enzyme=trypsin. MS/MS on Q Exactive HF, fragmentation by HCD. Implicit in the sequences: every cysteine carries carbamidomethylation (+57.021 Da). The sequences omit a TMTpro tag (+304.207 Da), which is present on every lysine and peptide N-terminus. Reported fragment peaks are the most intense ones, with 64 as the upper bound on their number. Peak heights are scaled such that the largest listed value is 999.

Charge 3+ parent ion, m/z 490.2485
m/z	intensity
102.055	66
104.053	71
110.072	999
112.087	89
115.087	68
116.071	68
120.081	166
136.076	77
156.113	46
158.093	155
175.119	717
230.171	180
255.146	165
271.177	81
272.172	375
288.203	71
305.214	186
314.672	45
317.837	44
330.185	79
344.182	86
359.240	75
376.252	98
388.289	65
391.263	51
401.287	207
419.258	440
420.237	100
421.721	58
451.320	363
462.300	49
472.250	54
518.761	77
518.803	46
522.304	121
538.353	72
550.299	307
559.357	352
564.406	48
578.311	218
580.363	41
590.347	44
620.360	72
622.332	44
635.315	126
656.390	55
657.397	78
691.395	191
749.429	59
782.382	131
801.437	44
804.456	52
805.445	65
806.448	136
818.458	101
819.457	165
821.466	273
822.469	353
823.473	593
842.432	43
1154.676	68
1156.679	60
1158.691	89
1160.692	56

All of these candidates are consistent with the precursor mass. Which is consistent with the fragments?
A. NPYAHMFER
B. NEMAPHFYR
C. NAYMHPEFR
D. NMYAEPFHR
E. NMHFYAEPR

The answer is E.

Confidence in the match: firm
Labelled peaks: 175.119 = y(1), 272.172 = y(2), 472.250 = y(4), 635.315 = y(5), 782.382 = y(6), 419.258 = b(1), 550.299 = b(2), 344.182 = b(3)++, 158.093 = y(1)-NH3, 255.146 = y(2)-NH3, 391.263 = a(1), 522.304 = a(2), 102.055 = imm E, 104.053 = imm M, 110.072 = imm H, 112.087 = imm R-NH3, 120.081 = imm F, 136.076 = imm Y, 305.214 = cleaved tag